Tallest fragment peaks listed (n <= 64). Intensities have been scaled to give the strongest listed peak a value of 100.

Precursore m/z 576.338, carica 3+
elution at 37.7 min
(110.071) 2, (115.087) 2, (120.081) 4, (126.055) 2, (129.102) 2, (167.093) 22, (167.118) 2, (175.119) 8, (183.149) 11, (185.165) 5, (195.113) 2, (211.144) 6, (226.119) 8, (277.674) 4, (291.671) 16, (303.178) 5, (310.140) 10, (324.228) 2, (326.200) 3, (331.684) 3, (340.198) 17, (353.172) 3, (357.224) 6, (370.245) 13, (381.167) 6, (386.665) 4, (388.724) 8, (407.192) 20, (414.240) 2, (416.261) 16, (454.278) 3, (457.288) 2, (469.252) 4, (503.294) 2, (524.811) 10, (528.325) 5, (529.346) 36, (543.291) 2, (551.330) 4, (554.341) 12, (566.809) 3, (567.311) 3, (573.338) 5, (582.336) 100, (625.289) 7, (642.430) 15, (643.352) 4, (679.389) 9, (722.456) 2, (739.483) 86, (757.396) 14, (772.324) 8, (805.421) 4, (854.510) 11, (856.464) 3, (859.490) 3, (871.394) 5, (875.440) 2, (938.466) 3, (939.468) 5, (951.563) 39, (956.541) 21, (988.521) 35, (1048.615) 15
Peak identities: 175.12 [y1+ +R], 303.18 [y2+ +Q], 416.26 [y3+ +L], 529.35 [y4+ +L], 642.43 [y5+ +L], 739.48 [y6+ +P], 370.25 [y6++], 854.51 [y7+ +D], 951.56 [y8+ +P], 1048.62 [y9+ +P], 524.81 [y9++], 573.34 [y10++ +P], 357.22 [b3+ +LSR], 454.28 [b4+ +P], 582.34 [b5+ +Q], 291.67 [b5++], 679.39 [b6+ +P], 340.20 [b6++], 388.72 [b7++ +P], 988.52 [b9+ +PD], 543.29 [b10++ +P], 722.46 [y6-NH3+], 331.68 [b6-NH3++], 856.46 [b8-NH3+], 554.34 [a5+], 167.12 [internal PP-CO], 183.15 [internal PL-CO], 195.11 [internal PP], 211.14 [internal PL], 226.12 [internal PQ], 310.14 [internal PPD], 324.23 [internal PLL], 407.19 [internal PPPD], 469.25 [internal SRPQ]
Proposed peptide: LSRPQPPPDPLLLQR
Certainty: very strong, 99%
PTMs: none
Formula: C78H131N23O21
Calculated monoisotopic mass: 1725.9890 Da
Share of listed intensity explained: 77%
Source protein: Fermitin family homolog 3 (FERMT3, Q86UX7)
Protein positions: 198-212
Neutral mass: 1725.992 Da

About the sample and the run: The biological material was derived from Homo sapiens. Sample conditions: clinical group: histologically normal; time: adult; material: platelets; extract: SDS-PAGE gel protein fractionation; method: gel fractionation, LTQ Orbitrap Velos; fraction: 30. Ions fragmented via HCD.